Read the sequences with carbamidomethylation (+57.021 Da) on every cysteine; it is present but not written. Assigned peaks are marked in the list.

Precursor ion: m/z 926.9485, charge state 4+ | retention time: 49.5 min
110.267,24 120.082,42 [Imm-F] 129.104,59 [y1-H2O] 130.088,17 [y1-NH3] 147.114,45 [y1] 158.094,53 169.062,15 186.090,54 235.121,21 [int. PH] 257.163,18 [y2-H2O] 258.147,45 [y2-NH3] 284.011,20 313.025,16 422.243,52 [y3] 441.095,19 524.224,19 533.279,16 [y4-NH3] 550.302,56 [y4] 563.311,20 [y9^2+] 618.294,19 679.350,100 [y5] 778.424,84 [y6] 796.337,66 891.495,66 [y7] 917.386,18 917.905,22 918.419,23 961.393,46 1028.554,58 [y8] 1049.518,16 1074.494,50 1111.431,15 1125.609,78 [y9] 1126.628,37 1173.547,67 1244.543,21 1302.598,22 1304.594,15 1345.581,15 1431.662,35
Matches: {"[Acetyl]-DSELASQATAEFEKAMKELAEEEPHLVEQFQK": "90%"}
Formula: C161H250N40O58S; Theoretical neutral mass: 3703.7563 Da; Precursor error: +2.3 ppm; Taxon: Homo sapiens; Precursor neutral mass: 3703.765 Da; Order not fixed by the main ion series: D1-E23, F30-Q31

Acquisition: The sample analysed here came from Homo sapiens. Fragmentation: HCD.